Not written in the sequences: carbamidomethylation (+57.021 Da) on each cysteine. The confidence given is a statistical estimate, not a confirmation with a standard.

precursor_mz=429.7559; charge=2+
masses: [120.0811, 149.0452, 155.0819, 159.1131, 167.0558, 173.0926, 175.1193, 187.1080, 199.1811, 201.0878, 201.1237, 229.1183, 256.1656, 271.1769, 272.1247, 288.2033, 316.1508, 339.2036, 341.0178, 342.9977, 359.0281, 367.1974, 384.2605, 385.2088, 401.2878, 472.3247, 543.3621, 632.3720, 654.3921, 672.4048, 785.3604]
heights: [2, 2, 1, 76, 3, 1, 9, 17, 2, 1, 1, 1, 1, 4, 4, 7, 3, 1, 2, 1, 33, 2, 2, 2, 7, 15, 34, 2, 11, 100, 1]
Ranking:
  SVEAALLR [99%]
Mods: none; Chemical formula: C37H67N11O12; Calculated monoisotopic mass: 857.4971 Da; Mass error: +0.2 ppm; Bonds covered: 6 of 7; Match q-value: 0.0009; Protein's organism: Trichoplusia ni; Precursor neutral mass: 857.497 Da
Ion assignments: a2 (159.1131) | int(EA-CO) (173.0926) | y1 (175.1193) | b2 (187.1080) | int(EA) (201.0878) | int(VE-CO) (201.1237) | int(VE) (229.1183) | int(AAL) (256.1656) | y2-NH3 (271.1769) | int(EAA) (272.1247) | y2 (288.2033) | b3 (316.1508) | y3-NH3 (384.2605) | int(EAAL) (385.2088) | y3 (401.2878) | y4 (472.3247) | y5 (543.3621) | y6-H2O (654.3921) | y6 (672.4048)

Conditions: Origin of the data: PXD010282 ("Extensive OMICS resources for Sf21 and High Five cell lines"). Organisms in this study: Spodoptera frugiperda and Trichoplusia ni. The sample: strain: High Five; material: cells; extract: tryptic peptides, high pH reversed-phase prefractionated; method: MaxQuant Andromeda peak list, HCD FTMS. Protease: trypsin. Fragment peaks have been charge-reduced to 1+ wherever their charge could be determined.